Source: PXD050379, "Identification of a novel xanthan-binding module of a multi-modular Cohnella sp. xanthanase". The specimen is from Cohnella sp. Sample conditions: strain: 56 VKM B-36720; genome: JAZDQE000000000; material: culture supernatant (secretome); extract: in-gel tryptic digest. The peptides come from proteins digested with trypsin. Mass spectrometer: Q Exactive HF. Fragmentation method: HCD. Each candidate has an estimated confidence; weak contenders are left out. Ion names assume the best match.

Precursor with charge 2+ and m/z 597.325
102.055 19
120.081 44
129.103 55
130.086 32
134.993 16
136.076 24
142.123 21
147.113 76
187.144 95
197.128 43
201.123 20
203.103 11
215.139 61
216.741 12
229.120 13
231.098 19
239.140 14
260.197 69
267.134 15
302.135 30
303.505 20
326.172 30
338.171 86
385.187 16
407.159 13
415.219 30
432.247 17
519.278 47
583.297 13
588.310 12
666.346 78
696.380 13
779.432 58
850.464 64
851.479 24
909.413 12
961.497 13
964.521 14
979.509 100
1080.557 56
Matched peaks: no ion series assigned
Ranking: none found